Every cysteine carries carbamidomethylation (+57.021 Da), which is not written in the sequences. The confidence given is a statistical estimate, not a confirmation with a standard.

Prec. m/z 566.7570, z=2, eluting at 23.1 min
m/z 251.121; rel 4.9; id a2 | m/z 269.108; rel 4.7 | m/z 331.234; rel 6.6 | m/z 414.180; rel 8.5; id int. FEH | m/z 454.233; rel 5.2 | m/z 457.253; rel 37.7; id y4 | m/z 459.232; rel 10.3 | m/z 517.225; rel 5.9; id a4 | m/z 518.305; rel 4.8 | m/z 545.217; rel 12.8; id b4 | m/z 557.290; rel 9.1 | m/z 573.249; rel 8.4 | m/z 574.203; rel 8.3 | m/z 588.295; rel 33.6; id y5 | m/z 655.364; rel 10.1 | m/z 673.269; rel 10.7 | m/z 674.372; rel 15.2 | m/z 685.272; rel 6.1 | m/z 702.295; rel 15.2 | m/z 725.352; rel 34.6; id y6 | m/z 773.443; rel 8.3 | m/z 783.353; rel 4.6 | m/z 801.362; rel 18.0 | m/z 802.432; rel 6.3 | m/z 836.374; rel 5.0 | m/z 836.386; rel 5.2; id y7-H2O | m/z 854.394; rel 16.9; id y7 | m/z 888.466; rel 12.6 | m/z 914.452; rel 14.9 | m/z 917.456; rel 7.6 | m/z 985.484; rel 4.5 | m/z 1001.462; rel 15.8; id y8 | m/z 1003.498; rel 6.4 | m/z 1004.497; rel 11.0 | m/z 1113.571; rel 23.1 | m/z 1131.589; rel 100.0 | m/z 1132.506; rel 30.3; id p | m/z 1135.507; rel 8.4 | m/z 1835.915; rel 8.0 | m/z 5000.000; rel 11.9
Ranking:
  MFEHMPNAR: 0.99
Modified residues: none | Elemental formula: C48H73N15O13S2 | Calculated mass: 1131.4954 Da | Precursor error: +3.6 ppm | Explained intensity: 36% | Cleavages seen: 5 of 8 | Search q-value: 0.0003 | Precursor neutral mass: 1131.499 Da | Order not fixed by the main ion series: P6-R9
Probable co-eluting peptide: KDDVDEVLAK [z=2] - y3 331.234, b5 573.249, y6 674.372, b6 702.295, y7 773.443, b7 801.362, y8 888.466, b8 914.452, b9 985.484, y9 1003.498

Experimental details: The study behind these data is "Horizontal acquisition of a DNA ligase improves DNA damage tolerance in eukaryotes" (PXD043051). The sample was sourced from Adineta vaga. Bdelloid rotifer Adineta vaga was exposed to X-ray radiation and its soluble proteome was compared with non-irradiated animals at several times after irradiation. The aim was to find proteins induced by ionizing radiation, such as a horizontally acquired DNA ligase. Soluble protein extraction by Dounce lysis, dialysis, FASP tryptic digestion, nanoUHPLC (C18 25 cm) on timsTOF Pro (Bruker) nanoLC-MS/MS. Recorded for this sample: material: whole animal soluble protein extract. Proteolysis: trypsin. These spectra were measured on timsTOF Pro.